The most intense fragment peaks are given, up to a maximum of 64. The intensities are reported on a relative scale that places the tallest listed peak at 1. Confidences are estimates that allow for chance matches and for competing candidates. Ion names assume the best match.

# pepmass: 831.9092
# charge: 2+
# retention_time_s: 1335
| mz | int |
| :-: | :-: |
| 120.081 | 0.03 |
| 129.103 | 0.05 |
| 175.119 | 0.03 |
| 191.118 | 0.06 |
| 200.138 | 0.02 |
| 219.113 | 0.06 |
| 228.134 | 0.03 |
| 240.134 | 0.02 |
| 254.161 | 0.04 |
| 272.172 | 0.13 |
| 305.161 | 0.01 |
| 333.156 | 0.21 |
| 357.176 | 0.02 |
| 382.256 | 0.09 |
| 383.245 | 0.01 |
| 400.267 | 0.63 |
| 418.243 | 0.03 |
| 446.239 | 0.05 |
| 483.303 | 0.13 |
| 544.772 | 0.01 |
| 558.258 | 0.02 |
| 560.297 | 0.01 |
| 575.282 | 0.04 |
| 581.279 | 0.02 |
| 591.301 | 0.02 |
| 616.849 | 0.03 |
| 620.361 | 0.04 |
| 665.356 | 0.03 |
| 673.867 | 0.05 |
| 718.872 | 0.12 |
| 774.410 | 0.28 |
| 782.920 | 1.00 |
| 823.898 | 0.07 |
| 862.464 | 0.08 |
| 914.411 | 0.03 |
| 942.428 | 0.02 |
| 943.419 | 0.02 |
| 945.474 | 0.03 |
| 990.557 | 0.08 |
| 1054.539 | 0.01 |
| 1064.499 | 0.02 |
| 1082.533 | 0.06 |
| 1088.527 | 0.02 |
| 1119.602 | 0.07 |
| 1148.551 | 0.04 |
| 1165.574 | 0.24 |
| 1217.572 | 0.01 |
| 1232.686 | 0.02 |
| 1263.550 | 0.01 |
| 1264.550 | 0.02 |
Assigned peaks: 400.267 y3 +PRK, 581.279 y4 +T[Phospho], 1088.527 y8, 544.772 y8++, 1217.572 y9 +E, 219.113 b2 +AF, 333.156 b3 +N, 446.239 b4 +L, 575.282 b5 +E, 945.474 b8 +KQN, 1082.533 b9 +H, 1263.550 b10 +T[Phospho], 129.103 y1-H2O, 382.256 y3-H2O, 483.303 y4-H3PO4, 620.361 y5-H3PO4, 862.464 y7-H3PO4, 942.428 y7-H2O, 943.419 y7-NH3, 990.557 y8-H3PO4, 1119.602 y9-H3PO4, 560.297 y9-H3PO4++, 1232.686 y10-H3PO4, 616.849 y10-H3PO4++, 673.867 y11-H3PO4++, 558.258 b5-NH3, 1165.574 b10-H3PO4, 191.118 a2, 305.161 a3, 418.243 a4, 1054.539 a9, 782.920 prec-H3PO4++, 200.138 int NL-CO, 228.134 int NL, 254.161 int PR, 357.176 int NLE, 120.081 imm. F, 1264.550 b10 isotope
Peptide call: AFNLEKQNHT[Phospho]PRK
Confidence: leaning, 80%
Other contenders: something else, doubtful, 20%

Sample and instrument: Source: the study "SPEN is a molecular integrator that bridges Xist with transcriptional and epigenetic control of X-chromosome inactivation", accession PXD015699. Sample from Mus musculus. Recorded for this sample: material: nuclear extract; extract: GFP-trap immunoprecipitate. Peptides were produced with trypsin as the protease. Acquisition: HCD on Q Exactive HF-X.